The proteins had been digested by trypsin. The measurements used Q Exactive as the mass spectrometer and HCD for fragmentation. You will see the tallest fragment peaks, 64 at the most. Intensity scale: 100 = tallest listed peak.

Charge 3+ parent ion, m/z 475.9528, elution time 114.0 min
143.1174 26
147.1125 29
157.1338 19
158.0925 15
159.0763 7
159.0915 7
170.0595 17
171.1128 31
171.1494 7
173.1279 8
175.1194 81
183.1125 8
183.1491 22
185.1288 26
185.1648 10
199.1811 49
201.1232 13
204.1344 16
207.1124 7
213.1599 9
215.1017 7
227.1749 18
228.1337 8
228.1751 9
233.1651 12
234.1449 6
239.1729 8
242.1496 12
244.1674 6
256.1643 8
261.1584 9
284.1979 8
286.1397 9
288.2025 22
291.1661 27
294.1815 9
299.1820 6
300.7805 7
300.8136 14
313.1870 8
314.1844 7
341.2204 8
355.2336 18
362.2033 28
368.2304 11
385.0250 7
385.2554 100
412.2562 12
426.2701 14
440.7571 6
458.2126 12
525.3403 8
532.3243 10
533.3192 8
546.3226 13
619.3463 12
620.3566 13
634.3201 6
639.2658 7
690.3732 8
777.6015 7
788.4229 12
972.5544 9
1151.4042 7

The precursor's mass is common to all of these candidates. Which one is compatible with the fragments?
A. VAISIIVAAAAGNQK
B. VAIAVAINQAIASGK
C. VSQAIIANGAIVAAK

Final answer: B, VAIAVAINQAIASGK. Ion matches (b and y): 3 for A, 11 for B and 1 for C.

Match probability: 0.99
What each peak is: {"147.1125": "y1", "204.1344": "y2", "291.1661": "y3", "362.2033": "y4", "546.3226": "y6", "788.4229": "y8", "972.5544": "y10", "171.1128": "b2", "284.1979": "b3", "355.2336": "b4", "525.3403": "b6", "143.1174": "a2", "242.1496": "int. AVA", "256.1643": "int. AIA", "313.1870": "int. QAI"}